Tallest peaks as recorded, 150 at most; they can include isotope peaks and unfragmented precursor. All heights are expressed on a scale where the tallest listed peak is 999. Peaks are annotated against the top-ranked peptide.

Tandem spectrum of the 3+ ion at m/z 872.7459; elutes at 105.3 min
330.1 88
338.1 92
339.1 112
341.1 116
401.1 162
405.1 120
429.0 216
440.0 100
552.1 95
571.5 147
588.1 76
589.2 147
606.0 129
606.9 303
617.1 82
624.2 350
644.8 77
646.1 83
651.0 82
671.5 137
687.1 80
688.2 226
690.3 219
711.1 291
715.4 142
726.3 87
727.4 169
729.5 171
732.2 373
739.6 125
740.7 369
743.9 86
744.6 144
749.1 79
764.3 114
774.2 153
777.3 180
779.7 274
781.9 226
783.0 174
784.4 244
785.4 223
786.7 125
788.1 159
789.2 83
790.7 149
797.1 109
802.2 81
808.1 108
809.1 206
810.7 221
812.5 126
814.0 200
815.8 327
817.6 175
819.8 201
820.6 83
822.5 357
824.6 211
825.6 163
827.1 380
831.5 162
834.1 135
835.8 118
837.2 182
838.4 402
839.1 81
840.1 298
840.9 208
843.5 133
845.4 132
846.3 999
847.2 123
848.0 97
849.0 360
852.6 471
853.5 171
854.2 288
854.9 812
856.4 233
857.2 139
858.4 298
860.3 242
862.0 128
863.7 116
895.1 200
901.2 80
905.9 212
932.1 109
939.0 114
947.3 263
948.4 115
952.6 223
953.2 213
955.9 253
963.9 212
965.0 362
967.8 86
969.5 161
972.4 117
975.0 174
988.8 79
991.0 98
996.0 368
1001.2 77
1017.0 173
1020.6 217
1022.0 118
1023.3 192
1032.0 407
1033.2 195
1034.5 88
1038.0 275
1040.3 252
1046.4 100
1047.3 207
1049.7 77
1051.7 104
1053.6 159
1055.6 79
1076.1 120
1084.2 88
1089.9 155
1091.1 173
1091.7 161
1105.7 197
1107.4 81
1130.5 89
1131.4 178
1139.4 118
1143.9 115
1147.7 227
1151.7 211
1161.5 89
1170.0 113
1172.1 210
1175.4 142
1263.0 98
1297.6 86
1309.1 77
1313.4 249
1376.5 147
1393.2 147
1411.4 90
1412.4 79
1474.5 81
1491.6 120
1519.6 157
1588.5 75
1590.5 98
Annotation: no ion series assigned
Putative peptide: unknown
Measured neutral mass: 2615.216 Da

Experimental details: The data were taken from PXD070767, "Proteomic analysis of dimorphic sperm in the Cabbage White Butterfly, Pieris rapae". Taxon: Pieris rapae rapae. Sample details: health: wild-caught adult male. The digestion used trypsin. Tandem mass spectra were obtained on Orbitrap Fusion Lumos by means of CID fragmentation. Fragment masses are of low resolution, good to about 0.5 m/z.